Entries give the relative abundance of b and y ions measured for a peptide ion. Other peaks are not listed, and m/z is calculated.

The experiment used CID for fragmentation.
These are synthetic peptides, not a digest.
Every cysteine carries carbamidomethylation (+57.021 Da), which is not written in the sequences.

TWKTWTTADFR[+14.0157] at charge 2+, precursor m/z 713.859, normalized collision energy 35
288.134|15.0 [b2]
312.161|2.0 [y5(2+)]
336.203|49.0 [y2]
352.182|2.0 [b5(2+)]
402.706|1.0 [b6(2+)]
416.229|12.0 [b3]
451.230|10.0 [y3]
453.229|3.0 [b7(2+)]
455.725|8.0 [y7(2+)]
488.748|5.0 [b8(2+)]
506.248|3.0 [y8(2+)]
517.277|26.0 [b4]
522.267|9.0 [y4]
546.261|2.0 [b9(2+)]
570.296|84.0 [y9(2+)]
619.796|7.0 [b10(2+)]
623.315|20.0 [y5]
663.336|19.0 [y10(2+)]
703.356|11.0 [b5]
724.362|32.0 [y6]
804.404|13.0 [b6]
905.452|8.0 [b7]
910.442|58.0 [y7]
976.489|6.0 [b8]
1011.489|100.0 [y8]
1091.516|38.0 [b9]
1139.584|18.0 [y9]
1238.584|13.0 [b10]

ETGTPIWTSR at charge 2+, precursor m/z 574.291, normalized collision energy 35
231.098|1.0 [b2]
262.151|4.0 [y2]
363.199|17.0 [y3]
380.211|25.0 [y6(2+)]
389.167|9.0 [b4]
430.735|1.0 [y7(2+)]
459.246|2.0 [y8(2+)]
509.769|1.0 [y9(2+)]
549.278|37.0 [y4]
599.304|2.0 [b6]
662.362|2.0 [y5]
759.415|100.0 [y6]
917.484|8.0 [y8]

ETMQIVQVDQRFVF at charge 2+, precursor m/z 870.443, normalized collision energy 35
568.324|4.0 [y4]
569.306|2.0 [y9(2+)]
603.281|2.0 [b5]
664.835|31.0 [b11(2+)]
696.383|3.0 [y5]
702.349|4.0 [b6]
738.369|52.0 [b12(2+)]
787.903|100.0 [b13(2+)]
811.410|7.0 [y6]
830.408|3.0 [b7]
910.478|3.0 [y7]
929.476|5.0 [b8]
1038.537|7.0 [y8]
1044.503|2.0 [b9]
1137.605|5.0 [y9]
1172.562|2.0 [b10]
1250.689|1.0 [y10]
1328.663|3.0 [b11]
1475.731|2.0 [b12]

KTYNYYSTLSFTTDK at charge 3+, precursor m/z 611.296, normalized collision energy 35
262.140|2.9 [y2]
349.671|2.9 [y6(2+)]
363.187|11.8 [y3]
406.213|5.9 [y7(2+)]
417.195|11.8 [b6(2+)]
456.737|11.8 [y8(2+)]
460.711|5.9 [b7(2+)]
464.235|20.6 [y4]
500.253|11.8 [y9(2+)]
507.256|2.9 [b4]
511.235|5.9 [b8(2+)]
567.777|35.3 [b9(2+)]
670.320|14.7 [b5]
684.827|2.9 [b11(2+)]
698.336|100.0 [y6]
735.351|11.8 [b12(2+)]
785.875|5.9 [b13(2+)]
811.420|14.7 [y7]
833.383|5.9 [b6]
843.388|11.8 [b14(2+)]
912.467|5.9 [y8]
920.415|5.9 [b7]
999.499|8.8 [y9]
1021.463|14.7 [b8]

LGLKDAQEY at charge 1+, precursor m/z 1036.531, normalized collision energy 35
412.292|5.0 [b4]
510.219|2.0 [y4]
527.319|17.0 [b5]
598.356|28.0 [b6]
726.414|49.0 [b7]
753.341|23.0 [y6]
855.457|100.0 [b8]
866.425|13.0 [y7]
923.447|6.0 [y8]

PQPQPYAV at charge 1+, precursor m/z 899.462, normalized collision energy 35
449.239|33.0 [y4]
451.230|13.0 [b4]
674.351|100.0 [y6]
711.346|6.0 [b6]
782.383|18.0 [b7]

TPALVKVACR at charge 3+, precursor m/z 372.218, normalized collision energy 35
199.108|7.2 [b2]
253.131|7.2 [y4(2+)]
270.145|2.9 [b3]
317.179|2.9 [y5(2+)]
335.150|4.3 [y2]
355.234|11.6 [b7(2+)]
366.713|34.8 [y6(2+)]
383.229|1.4 [b4]
406.187|11.6 [y3]
423.255|20.3 [y7(2+)]
458.773|100.0 [y8(2+)]
470.768|4.3 [b9(2+)]
482.297|5.8 [b5]
505.255|10.1 [y4]
507.300|75.4 [y9(2+)]
610.392|2.9 [b6]
633.350|1.4 [y5]

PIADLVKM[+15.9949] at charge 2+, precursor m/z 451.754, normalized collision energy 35
166.053|15.0 [y1]
211.144|27.0 [b2]
282.181|10.0 [b3]
294.148|14.0 [y2]
369.231|7.0 [b7(2+)]
393.217|10.0 [y3]
397.208|14.0 [b4]
506.301|12.0 [y4]
510.292|8.0 [b5]
609.361|17.0 [b6]
621.328|16.0 [y5]
692.365|100.0 [y6]
737.456|21.0 [b7]
805.449|10.0 [y7]

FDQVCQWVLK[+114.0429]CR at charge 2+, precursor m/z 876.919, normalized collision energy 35
263.103|2.0 [b2]
335.150|31.0 [y2]
391.161|13.0 [b3]
490.230|12.0 [b4]
577.287|87.0 [y3]
632.308|6.0 [y8(2+)]
650.260|6.0 [b5]
681.842|4.0 [y9(2+)]
690.372|100.0 [y4]
745.871|12.0 [y10(2+)]
778.319|9.0 [b6]
789.440|51.0 [y5]
803.385|5.0 [y11(2+)]
964.398|15.0 [b7]
975.519|49.0 [y6]
1063.467|28.0 [b8]
1103.578|27.0 [y7]
1176.551|26.0 [b9]
1263.609|65.0 [y8]
1362.677|12.0 [y9]
1418.688|24.0 [b10]
1578.719|6.0 [b11]

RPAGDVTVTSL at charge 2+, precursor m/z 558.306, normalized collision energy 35
219.134|27.0 [y2]
254.161|2.7 [b2]
320.182|36.5 [y3]
398.719|8.1 [b8(2+)]
419.250|5.4 [y4]
449.243|45.9 [b9(2+)]
492.759|60.8 [b10(2+)]
497.247|1.4 [b5]
520.298|6.8 [y5]
596.315|12.2 [b6]
697.363|13.5 [b7]
796.431|100.0 [b8]
897.479|59.5 [b9]
984.511|6.8 [b10]

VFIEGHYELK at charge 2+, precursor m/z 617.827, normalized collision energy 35
247.144|40.0 [b2]
260.197|21.0 [y2]
345.184|2.0 [y5(2+)]
360.228|13.0 [b3]
373.695|2.0 [y6(2+)]
389.239|6.0 [y3]
438.217|4.0 [y7(2+)]
488.232|4.0 [b8(2+)]
489.271|11.0 [b4]
494.759|100.0 [y8(2+)]
544.774|5.0 [b9(2+)]
546.292|4.0 [b5]
552.303|20.0 [y4]
568.293|52.0 [y9(2+)]
683.351|14.0 [b6]
689.362|21.0 [y5]
746.383|78.0 [y6]
846.414|11.0 [b7]
875.426|88.0 [y7]
975.457|70.0 [b8]
988.510|99.0 [y8]
1088.541|32.0 [b9]
1135.578|6.0 [y9]

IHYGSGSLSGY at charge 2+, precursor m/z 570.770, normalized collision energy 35
182.081|52.0 [y1]
239.103|46.0 [y2]
251.150|9.0 [b2]
279.637|5.0 [b5(2+)]
308.148|4.0 [b6(2+)]
326.135|40.0 [y3]
408.206|5.0 [b8(2+)]
414.214|16.0 [b3]
439.219|19.0 [y4]
451.722|13.0 [b9(2+)]
471.235|63.0 [b4]
480.233|49.0 [b10(2+)]
514.228|5.0 [y10(2+)]
526.251|9.0 [y5]
558.267|11.0 [b5]
583.272|3.0 [y6]
615.289|8.0 [b6]
670.304|5.0 [y7]
702.321|26.0 [b7]
727.326|9.0 [y8]
815.405|100.0 [b8]
890.389|14.0 [y9]
902.437|99.0 [b9]
959.458|85.0 [b10]
1027.448|2.0 [y10]

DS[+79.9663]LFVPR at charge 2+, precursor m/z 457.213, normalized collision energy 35
175.119|6.0 [y1]
259.658|3.0 [y4(2+)]
272.172|100.0 [y2]
283.033|8.0 [b2]
316.200|5.0 [y5(2+)]
371.240|80.0 [y3]
396.117|8.0 [b3]
399.699|9.0 [y6(2+)]
518.309|54.0 [y4]
543.185|36.0 [b4]
631.393|7.0 [y5]
642.253|31.0 [b5]
739.306|3.0 [b6]